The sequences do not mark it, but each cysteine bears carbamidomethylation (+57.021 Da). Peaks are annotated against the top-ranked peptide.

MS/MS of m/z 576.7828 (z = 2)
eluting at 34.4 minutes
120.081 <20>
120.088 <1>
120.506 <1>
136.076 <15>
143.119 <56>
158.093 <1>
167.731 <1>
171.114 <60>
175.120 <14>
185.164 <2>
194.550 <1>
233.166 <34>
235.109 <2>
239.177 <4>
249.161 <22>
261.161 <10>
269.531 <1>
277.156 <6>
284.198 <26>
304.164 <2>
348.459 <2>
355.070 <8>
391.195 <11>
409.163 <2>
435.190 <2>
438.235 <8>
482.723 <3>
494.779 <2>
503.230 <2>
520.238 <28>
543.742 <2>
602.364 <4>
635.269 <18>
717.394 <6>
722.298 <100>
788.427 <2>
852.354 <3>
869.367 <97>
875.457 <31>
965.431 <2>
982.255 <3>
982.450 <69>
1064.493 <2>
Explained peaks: {"722.298": "y6", "869.367": "y7", "982.450": "y8", "171.114": "b2", "143.119": "a2", "233.166": "int LF-CO", "520.238": "y4", "284.198": "b3", "120.081": "Imm-F", "635.269": "y5", "175.120": "y1", "391.195": "y3", "261.161": "int LF", "482.723": "y8-H2O^2", "965.431": "y8-NH3", "435.190": "y7^2", "1064.493": "y9-NH3", "304.164": "y2", "235.109": "int FS", "158.093": "y1-NH3"}
Plausible peptides:
#1 AVLFSDESER	0.99
Mass error: +4.5 ppm
Intensity explained: 81%
Backbone bonds with an ion: 8 of 9
Taxon: Homo sapiens
Neutral mass: 1151.551 Da

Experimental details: The biological source of the sample is Homo sapiens. MS2 fragmentation method: HCD.